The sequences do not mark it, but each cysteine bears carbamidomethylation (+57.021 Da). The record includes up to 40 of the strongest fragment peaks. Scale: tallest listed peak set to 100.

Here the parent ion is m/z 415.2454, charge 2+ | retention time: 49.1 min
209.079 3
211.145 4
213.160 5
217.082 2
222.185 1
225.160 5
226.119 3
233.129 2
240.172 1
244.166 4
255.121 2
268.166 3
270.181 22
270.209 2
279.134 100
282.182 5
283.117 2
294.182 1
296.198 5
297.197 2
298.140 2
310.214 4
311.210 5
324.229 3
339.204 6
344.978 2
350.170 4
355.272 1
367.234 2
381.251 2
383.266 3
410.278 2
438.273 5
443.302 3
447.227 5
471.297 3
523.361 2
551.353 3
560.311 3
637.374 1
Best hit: GIVLPAPY (95%)
Mods: none; Elemental formula: C41H64N8O10; Monoisotopic mass: 828.4745 Da; Precursor mass error: +2.1 ppm; Explained intensity: 69%; Specificity: one end was not made by the enzyme
Fragment ions: 211.15 (internal LP), 213.16 (internal IV), 270.18 (b3), 279.13 (y2), 282.18 (internal LPA), 310.21 (internal VLP), 350.17 (y3), 355.27 (a4), 381.25 (internal VLPA), 383.27 (b4), 447.23 (y4), 523.36 (a6), 551.35 (b6), 560.31 (y5)

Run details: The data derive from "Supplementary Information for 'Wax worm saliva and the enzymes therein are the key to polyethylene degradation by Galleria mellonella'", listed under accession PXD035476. Sample origin: Galleria mellonella. Sample details: material: saliva; time: larva; medium: beeswax. Proteins were proteolysed with trypsin. The instrument was Q Exactive HF.